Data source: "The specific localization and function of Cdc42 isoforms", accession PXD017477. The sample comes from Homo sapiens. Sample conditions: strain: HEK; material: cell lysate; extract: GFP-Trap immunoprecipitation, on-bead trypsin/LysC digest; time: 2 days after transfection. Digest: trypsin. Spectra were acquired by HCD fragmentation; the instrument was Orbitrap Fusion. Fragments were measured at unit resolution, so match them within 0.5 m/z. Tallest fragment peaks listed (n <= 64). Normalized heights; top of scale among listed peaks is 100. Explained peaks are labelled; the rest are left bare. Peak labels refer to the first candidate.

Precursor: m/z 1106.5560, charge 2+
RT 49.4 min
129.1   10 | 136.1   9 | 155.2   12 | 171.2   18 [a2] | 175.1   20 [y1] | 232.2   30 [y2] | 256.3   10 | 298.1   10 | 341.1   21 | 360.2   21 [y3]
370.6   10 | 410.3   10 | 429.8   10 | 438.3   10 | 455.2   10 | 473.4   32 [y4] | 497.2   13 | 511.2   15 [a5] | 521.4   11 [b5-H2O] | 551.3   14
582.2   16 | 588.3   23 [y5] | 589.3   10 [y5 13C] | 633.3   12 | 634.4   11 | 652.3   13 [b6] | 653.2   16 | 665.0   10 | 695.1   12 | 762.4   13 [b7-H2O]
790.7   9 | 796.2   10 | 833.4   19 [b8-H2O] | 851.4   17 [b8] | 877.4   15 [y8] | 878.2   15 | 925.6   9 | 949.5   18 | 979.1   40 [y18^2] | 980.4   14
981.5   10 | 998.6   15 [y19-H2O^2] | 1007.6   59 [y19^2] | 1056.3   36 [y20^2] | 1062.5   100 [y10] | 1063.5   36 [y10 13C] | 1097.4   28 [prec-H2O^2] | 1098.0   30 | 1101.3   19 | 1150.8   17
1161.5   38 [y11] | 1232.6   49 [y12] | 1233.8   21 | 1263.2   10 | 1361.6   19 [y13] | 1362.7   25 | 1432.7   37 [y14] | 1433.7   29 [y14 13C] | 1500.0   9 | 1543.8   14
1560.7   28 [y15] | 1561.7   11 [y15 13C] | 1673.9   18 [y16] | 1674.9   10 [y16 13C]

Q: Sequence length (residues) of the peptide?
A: Length: 21 residues.

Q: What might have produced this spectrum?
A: {"TPGPWLQAEAVGQSSDDIKGR": "99%"}

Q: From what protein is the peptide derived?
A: WAS/WASL-interacting protein family member 3 (WIPF3, A6NGB9), residues 453 to 473.